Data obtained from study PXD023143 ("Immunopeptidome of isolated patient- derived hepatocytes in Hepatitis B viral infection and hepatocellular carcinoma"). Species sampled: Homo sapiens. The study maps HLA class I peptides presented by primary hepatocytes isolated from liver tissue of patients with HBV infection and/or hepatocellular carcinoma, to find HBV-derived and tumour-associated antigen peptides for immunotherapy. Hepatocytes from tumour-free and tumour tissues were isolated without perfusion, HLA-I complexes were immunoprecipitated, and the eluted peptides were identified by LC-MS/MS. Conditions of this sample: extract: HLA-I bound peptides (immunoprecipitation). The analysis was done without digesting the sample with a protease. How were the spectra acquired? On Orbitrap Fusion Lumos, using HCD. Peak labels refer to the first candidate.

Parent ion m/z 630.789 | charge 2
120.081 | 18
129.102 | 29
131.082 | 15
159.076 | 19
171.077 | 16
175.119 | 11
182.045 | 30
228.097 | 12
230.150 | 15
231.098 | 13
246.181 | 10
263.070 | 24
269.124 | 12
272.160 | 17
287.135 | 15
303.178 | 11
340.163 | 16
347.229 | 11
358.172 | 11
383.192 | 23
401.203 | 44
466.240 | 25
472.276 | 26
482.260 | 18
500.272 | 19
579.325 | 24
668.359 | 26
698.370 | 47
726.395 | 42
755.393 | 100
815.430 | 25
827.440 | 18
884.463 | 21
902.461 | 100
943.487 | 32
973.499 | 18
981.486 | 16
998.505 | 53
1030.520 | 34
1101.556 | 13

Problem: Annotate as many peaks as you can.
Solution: y_1 +R at 175.119 | y_2 +Q at 303.178 | y_3 +Y at 466.240 | y_4 +L at 579.325 | y_5 +F at 726.395 | y_6 +T at 827.440 | y_7 +G at 884.463 | y_8 +N at 998.505 | b_2 +DM[+15.9949] at 263.070 | y_8-NH3 at 981.486 | Imm-F at 120.081

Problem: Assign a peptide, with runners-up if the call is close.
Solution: DM[+15.9949]NGTFLYQR
Conf.: very high